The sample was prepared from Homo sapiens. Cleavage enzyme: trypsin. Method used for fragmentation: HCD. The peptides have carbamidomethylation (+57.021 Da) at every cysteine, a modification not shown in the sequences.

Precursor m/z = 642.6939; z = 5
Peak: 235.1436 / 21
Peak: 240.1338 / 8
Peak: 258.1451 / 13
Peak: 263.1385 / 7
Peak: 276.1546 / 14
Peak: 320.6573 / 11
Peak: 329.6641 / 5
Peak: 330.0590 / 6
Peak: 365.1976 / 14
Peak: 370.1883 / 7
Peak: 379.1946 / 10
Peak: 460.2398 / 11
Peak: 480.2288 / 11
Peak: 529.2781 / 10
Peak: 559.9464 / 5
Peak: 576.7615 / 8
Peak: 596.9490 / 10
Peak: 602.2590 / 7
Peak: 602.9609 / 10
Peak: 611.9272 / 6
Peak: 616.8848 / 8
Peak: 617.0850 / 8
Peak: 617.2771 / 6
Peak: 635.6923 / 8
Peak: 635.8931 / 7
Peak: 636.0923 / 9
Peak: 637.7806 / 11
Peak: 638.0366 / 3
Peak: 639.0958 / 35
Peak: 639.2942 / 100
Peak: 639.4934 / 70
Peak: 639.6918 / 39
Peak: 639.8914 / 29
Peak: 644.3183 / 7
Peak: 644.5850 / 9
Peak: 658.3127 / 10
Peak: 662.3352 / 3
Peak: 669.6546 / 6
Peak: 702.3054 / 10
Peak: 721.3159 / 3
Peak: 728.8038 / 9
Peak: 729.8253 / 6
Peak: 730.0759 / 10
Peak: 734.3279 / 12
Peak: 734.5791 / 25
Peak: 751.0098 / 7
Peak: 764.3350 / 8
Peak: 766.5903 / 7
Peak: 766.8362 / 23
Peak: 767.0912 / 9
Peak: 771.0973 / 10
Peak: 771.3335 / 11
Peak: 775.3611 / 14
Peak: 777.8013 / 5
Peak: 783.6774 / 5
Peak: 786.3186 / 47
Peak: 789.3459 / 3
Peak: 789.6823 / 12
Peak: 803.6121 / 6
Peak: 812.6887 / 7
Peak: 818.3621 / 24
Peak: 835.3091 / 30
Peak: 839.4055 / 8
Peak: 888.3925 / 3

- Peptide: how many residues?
  Its length is 26 residues.

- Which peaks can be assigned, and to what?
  {"prec-NH3⁵⁺": 639.2942, "prec-NH3⁵⁺+i": 639.4934, "prec-NH3⁵⁺+2i": 639.6918, "prec-H2O⁵⁺": 639.0958, "prec-NH3⁵⁺+3i": 639.8914, "y20³⁺": 818.3621, "b13²⁺": 766.8362, "y2": 276.1546, "y12²⁺": 775.3611, "y2-H2O": 258.1451, "b8²⁺": 480.2288, "b5-H2O²⁺": 320.6573, "y7²⁺": 460.2398, "b11²⁺": 637.7806, "b5": 658.3127, "b4": 529.2781, "y14³⁺": 602.9609, "b12²⁺": 702.3054, "b6²⁺": 379.1946, "y13²⁺": 839.4055, "y25⁵⁺+i": 617.0850, "y25⁵⁺": 616.8848, "b19³⁺": 764.3350, "y18³⁺": 751.0098, "b10²⁺": 602.2590, "b6-H2O²⁺": 370.1883, "y5-H2O": 644.3183, "y16³⁺": 669.6546, "y13³⁺": 559.9464, "b5²⁺": 329.6641, "y19³⁺": 789.3459, "y5": 662.3352, "b18³⁺": 721.3159}

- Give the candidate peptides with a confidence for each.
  {"ERDKEVSDDEAEEKEDKEEEKEKEEK": 0.99}